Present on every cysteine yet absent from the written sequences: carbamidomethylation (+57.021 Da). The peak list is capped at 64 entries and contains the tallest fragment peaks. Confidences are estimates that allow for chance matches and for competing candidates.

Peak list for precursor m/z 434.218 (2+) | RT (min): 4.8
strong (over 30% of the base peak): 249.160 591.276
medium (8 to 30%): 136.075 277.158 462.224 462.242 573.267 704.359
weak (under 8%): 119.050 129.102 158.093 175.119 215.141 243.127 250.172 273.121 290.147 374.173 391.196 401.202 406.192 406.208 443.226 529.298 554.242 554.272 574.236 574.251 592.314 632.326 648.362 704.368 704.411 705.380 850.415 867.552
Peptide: YLEATDR 99%
Theoretical neutral mass: 866.4134 Da
Matched intensity: 84%
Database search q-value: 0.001
Measured neutral mass: 866.421 Da
Fragment matches:
y1: 175.119
y2: 290.147
y3: 391.196
y4: 462.224
y5: 591.276
y6: 704.359
b2: 277.158
b3: 406.192
y1-17: 158.093
y2-17: 273.121
y3-17: 374.173
y5-18: 573.267
y5-17: 574.251
a2: 249.160
Imm-Y: 136.075

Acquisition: The specimen is from Strongyloides stercoralis. The sample: material: infective third-stage larvae (iL3); time: 3 days agar plate culture; extract: RapiGest SF in TEAB lysate, tryptic digest. Proteins were cut into peptides with trypsin. MS/MS acquired on TripleTOF 5600.